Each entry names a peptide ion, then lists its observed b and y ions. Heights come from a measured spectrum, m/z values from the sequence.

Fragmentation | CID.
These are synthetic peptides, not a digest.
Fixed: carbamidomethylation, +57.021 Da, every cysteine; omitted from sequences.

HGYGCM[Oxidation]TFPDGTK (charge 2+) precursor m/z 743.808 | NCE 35
248.16 | 1.0 (y2) / 305.18 | 52.0 (y3) / 358.15 | 14.0 (b3) / 412.15 | 1.0 (b7++) / 415.17 | 4.0 (b4) /
420.21 | 6.0 (y4) / 517.26 | 100.0 (y5) / 536.73 | 3.0 (y9++) / 565.24 | 6.0 (y10++) / 575.20 | 9.0 (b5) /
646.77 | 9.0 (y11++) / 664.33 | 20.0 (y6) / 670.76 | 3.0 (b12++) / 675.28 | 27.0 (y12++) / 722.24 | 13.0 (b6) /
765.38 | 13.0 (y7) / 823.29 | 10.0 (b7) / 912.41 | 9.0 (y8) / 970.35 | 86.0 (b8) / 1067.41 | 3.0 (b9) /
1072.44 | 8.0 (y9) / 1129.47 | 46.0 (y10) / 1182.43 | 88.0 (b10) / 1239.46 | 4.0 (b11) / 1292.53 | 60.0 (y11) /
1340.50 | 10.0 (b12) / 1349.55 | 35.0 (y12)

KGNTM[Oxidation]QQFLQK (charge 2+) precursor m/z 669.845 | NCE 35
275.17 | 26.5 (y2) / 388.26 | 24.5 (y3) / 396.22 | 4.1 (y6++) / 401.21 | 6.1 (b4) / 402.69 | 6.1 (b7++) /
469.74 | 2.0 (y7++) / 476.22 | 10.2 (b8++) / 532.76 | 14.3 (b9++) / 535.32 | 36.7 (y4) / 548.25 | 16.3 (b5) /
577.29 | 2.0 (y9++) / 596.79 | 8.2 (b10++) / 605.80 | 20.4 (y10++) / 663.38 | 14.3 (y5) / 676.31 | 6.1 (b6) /
791.44 | 20.4 (y6) / 804.37 | 46.9 (b7) / 938.48 | 14.3 (y7) / 951.44 | 57.1 (b8) / 1039.52 | 6.1 (y8) /
1064.52 | 100.0 (b9) / 1153.57 | 6.1 (y9) / 1192.58 | 65.3 (b10) / 1210.59 | 69.4 (y10)

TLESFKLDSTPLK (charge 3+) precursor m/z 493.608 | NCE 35
215.14 | 8.0 (b2) / 344.18 | 1.0 (b3) / 524.81 | 2.0 (y9++) / 568.32 | 7.0 (y10++) / 632.84 | 100.0 (y11++) /
689.38 | 3.0 (y12++)

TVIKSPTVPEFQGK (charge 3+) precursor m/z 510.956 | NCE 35
201.12 | 6.0 (b2) / 353.18 | 100.0 (y6++) / 402.72 | 3.0 (y7++) / 413.76 | 14.0 (b8++) / 479.26 | 2.0 (y4) /
501.77 | 2.0 (y9++) / 608.30 | 3.0 (y5) / 609.33 | 3.0 (y11++) / 626.39 | 2.0 (b6) / 665.87 | 54.0 (y12++) /
705.36 | 36.0 (y6) / 727.43 | 7.0 (b7) / 826.50 | 31.0 (b8)

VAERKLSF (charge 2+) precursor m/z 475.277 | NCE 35
166.09 | 46.0 (y1) / 228.63 | 7.0 (b4++) / 253.12 | 100.0 (y2) / 300.16 | 3.0 (b3) / 325.70 | 2.0 (y5++) /
349.22 | 16.0 (b6++) / 366.20 | 8.0 (y3) / 390.22 | 2.0 (y6++) / 392.74 | 84.0 (b7++) / 425.74 | 2.0 (y7++) /
456.26 | 6.0 (b4) / 494.30 | 8.0 (y4) / 584.35 | 17.0 (b5) / 650.40 | 6.0 (y5) / 697.44 | 50.0 (b6) /
784.47 | 11.0 (b7)

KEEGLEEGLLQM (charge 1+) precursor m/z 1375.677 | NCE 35
557.29 | 6.0 (b5) / 686.34 | 18.0 (b6) / 690.35 | 2.0 (y6) / 815.38 | 23.0 (b7) / 819.39 | 3.0 (y7) /
872.40 | 7.0 (b8) / 932.48 | 1.0 (y8) / 985.48 | 52.0 (b9) / 989.50 | 3.0 (y9) / 1098.57 | 100.0 (b10) /
1118.54 | 3.0 (y10) / 1226.63 | 97.0 (b11) / 1247.58 | 4.0 (y11)

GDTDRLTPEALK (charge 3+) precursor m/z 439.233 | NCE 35
173.06 | 6.7 (b2) / 279.17 | 53.3 (y5++) / 329.66 | 10.7 (b6++) / 331.23 | 1.3 (y3) / 380.19 | 92.0 (b7++) /
428.71 | 1.3 (b8++) / 460.28 | 1.3 (y4) / 464.28 | 1.3 (y8++) / 521.80 | 6.7 (y9++) / 557.33 | 100.0 (y5) /
572.32 | 65.3 (y10++) / 585.29 | 1.3 (b11++) / 658.38 | 9.3 (y6) / 759.36 | 10.7 (b7)